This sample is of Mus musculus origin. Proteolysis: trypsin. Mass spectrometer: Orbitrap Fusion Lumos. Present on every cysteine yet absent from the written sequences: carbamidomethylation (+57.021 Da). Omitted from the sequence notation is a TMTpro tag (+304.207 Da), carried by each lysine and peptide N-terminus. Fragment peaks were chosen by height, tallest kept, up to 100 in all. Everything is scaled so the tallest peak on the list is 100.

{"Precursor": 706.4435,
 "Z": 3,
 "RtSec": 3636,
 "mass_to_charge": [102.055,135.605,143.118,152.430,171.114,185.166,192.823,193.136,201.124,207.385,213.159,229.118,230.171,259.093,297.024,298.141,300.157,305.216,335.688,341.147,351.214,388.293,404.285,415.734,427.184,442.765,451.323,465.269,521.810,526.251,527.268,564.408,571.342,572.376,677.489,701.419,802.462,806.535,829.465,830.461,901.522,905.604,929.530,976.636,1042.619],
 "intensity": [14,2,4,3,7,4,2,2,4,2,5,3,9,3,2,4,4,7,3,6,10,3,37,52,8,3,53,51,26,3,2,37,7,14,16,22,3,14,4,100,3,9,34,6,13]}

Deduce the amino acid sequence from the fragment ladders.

Taking the precursor at m/z 706.4435 with its charge of 3+, we get a neutral mass of 2116.309 Da.

y series, C-terminal residue first, counted from water plus a proton (19.018):
y1 451.323: +432.305 = K(+304.21)
y2 564.408: +113.085 = L/I
y3 677.489: +113.081 = L/I
y4 806.535: +129.046 = E
y5 905.604: +99.069 = V
y6 976.636: +71.032 = A
MH+ exceeds the last y ion by 1140.68, corresponding to an open gap

The b series goes from the N-terminus, and its starting value is a proton (1.007):
b1 404.285: +403.278 = V with the terminal +304.21
b3 572.376: +168.091 = a gap consistent with A + P
b4 701.419: +129.043 = E
b5 830.461: +129.042 = E
b6 929.530: +99.069 = V
b7 1042.619: +113.089 = L/I

Given the precursor mass, the b ion at 1042.619 and the y ion at 976.636 break bonds that are 99.07 apart: V

What the steps support is V<gap 168.091>EEVLVAVELLK; they leave the rest open. L stands for leucine or isoleucine, which have the same mass.

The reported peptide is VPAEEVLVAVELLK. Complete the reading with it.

PA accounts for the 168.091 gap (calc. 168.090).
Calculated mass 2116.300 Da; observed 2116.309 Da.

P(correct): 0.99
Annotation:
ion	m/z
y1	451.32
y2	564.41
y3	677.49
y4	806.54
y5	905.60
y6	976.64
b1	404.29
b3	572.38
b4	701.42
b5	830.46
b6	929.53
b7	1042.62
a5	802.46
internal VA-CO	143.12
internal VA	171.11
internal VL-CO	185.17
internal EV-CO	201.12
internal VL	213.16
internal EV	229.12
internal EE	259.09
internal PAE	298.14
internal AVE	300.16
internal PAEE	427.18
internal PAEEV	526.25
immonium E	102.06
whole tag	305.22